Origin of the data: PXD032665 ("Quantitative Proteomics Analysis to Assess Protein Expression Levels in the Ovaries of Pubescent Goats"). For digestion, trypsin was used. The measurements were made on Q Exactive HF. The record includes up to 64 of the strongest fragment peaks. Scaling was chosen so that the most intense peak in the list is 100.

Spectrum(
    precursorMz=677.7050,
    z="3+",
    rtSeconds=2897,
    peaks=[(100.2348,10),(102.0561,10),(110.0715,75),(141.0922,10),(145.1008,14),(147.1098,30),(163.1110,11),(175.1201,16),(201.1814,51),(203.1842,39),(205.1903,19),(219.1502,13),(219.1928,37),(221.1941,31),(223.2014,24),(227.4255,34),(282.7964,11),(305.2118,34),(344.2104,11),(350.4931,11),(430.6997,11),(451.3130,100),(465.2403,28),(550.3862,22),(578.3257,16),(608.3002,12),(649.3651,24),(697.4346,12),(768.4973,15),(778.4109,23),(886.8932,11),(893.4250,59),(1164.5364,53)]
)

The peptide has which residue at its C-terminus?
Lysine, K.

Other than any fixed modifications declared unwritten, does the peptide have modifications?
Yes, the peptide is modified: an iTRAQ 8-plex tag on the N-terminus, carbamidomethylation on C1 and an iTRAQ 8-plex tag on K13.

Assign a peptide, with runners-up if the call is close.
[+304.2054]-C[+57.0215]LAEDVGDVAFVK[+304.2054]
Conf.: 99%

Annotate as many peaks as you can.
[(451.3130, "y1"), (893.4250, "b5"), (1164.5364, "b8"), (305.2118, "tag ion"), (465.2403, "b1"), (649.3651, "b3"), (778.4109, "b4"), (550.3862, "y2"), (578.3257, "b2"), (768.4973, "y4"), (102.0561, "imm E")]

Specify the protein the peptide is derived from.
Lactotransferrin (LTF, Q29477), residues 551 to 563; the same sequence is also encoded elsewhere (other genes: 4).

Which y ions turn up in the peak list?
y1, y2 and y4.

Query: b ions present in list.
b1, b2, b3, b4, b5 and b8.